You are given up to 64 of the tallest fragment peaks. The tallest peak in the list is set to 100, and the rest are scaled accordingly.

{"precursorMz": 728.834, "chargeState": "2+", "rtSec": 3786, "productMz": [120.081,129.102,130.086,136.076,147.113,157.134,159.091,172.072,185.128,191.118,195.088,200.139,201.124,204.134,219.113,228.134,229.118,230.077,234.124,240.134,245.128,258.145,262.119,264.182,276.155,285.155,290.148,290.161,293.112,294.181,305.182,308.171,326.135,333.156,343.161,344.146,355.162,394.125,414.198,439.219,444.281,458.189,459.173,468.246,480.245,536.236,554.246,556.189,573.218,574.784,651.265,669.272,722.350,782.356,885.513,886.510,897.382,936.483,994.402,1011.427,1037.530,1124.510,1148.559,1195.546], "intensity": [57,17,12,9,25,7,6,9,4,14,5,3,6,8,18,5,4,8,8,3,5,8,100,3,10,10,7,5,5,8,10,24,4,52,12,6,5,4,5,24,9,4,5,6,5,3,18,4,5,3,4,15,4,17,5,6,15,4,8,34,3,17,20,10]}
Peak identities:
- 120.081: imm F
- 129.102: y1-H2O
- 130.086: y1-NH3
- 136.076: imm Y
- 147.113: y1
- 157.134: internal AL-CO
- 185.128: internal AL
- 191.118: internal FA-CO
- 200.139: internal LN-CO
- 201.124: internal DL-CO
- 219.113: internal FA
- 228.134: internal LN
- 229.118: internal DL
- 230.077: internal ND
- 234.124: a2
- 258.145: y2-H2O
- 262.119: b2
- 276.155: y2
- 293.112: internal YE
- 333.156: b3
- 343.161: internal LND
- 344.146: internal DLD
- 394.125: internal DDY
- 414.198: internal ALND
- 439.219: y3
- 458.189: internal NDLD
- 459.173: internal DLDD
- 536.236: y4-H2O
- 554.246: y4
- 651.265: y5-H2O
- 669.272: y5
- 782.356: y6
- 897.382: y7
- 994.402: y8-NH3
- 1011.427: y8
- 1124.510: y9
- 1195.546: y10
Matches:
1. (carb)-AFALNDLDDYEK: 99%
Modified residues: carbamylation on the N-terminus; Calculated mass: 1455.6518 Da; Share of listed intensity explained: 76%; Protein match: Tubulin--tyrosine ligase-like protein 12 (TTLL12, Q14166); Position in protein: 499-510; Protein's organism: Homo sapiens; Order not shown by the fragments: A1-F2

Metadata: The sample is from Homo sapiens. Conditions of this sample: clinical group: histologically normal; time: adult; material: monocytes; extract: basic reversed-phase peptide fractionation; method: basic reversed-phase fractionation, LTQ Orbitrap Elite; fraction: 19. The digesting enzyme was trypsin. The fragments were produced by HCD.